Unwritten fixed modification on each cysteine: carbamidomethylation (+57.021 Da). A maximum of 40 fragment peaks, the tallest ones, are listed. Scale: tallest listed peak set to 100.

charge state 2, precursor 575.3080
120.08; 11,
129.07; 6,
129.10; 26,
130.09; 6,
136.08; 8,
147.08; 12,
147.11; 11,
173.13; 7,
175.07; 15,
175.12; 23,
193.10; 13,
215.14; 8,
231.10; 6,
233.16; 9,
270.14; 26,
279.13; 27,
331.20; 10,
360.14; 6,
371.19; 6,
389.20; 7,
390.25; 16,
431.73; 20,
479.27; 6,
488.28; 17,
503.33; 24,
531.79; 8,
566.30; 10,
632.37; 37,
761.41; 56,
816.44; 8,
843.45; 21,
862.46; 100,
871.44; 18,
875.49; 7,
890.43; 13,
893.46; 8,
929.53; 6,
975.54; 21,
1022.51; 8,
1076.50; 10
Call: SSLTEEISKR (firm)
Molecular formula: C47H84N14O19; Theoretical neutral mass: 1148.6037 Da; Precursor error: -2.0 ppm; Share of listed intensity explained: 65%; Cleavages seen: 8 of 9; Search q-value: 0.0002; From protein: Protein ERGIC-53 (LMAN1, P49257); Protein positions: 364-373; Taxon: Homo sapiens; Stretches of unproven order: S8-K9
Peak assignments: a2+ 147.08, b2+ 175.07, y1+ 175.12, int(LT) 215.14, int(TE) 231.10, b3-H2O+ 270.14, int(TEE) 360.14, b4-H2O+ 371.19, b4+ 389.20, y3+ 390.25, y7++ 431.73, y8-H2O++ 479.27, y8++ 488.28, y4+ 503.33, y9++ 531.79, precursor-H2O++ 566.30, y5+ 632.37, y6+ 761.41, y7+ 862.46, y8+ 975.54

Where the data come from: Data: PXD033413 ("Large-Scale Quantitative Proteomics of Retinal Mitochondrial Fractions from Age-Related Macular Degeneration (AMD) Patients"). The biological source of the sample is Homo sapiens. Sample details: material: retinal pigment epithelium, organelle-enriched fraction; clinical group: no AMD (Minnesota Grading System stage 1). Protease used: trypsin. Acquired on Orbitrap Fusion Lumos.